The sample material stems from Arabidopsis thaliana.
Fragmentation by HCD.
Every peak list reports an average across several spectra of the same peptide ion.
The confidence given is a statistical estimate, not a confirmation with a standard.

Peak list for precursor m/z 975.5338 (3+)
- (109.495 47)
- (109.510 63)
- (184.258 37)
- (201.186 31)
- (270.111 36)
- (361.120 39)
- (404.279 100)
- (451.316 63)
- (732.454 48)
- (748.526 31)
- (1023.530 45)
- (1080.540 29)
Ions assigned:
451.316,y1
748.526,y4
404.279,b1
732.454,b5
1023.530,b7
1080.540,b8
270.111,internal-GPD
Leading candidate: (itraq8)-VIGASMC(cam)GPDAAEIMQGIAIALK(itraq8) (90%)
PTMs: an iTRAQ 8-plex tag on the N-terminus, carbamidomethylation on C7 and an iTRAQ 8-plex tag on K23 | Chemical formula: C113[13C]14H218N32[15N]2O37S3 | Monoisotopic mass: 2923.5795 Da | Bonds covered: 6 of 22 | Protein's organism: Arabidopsis thaliana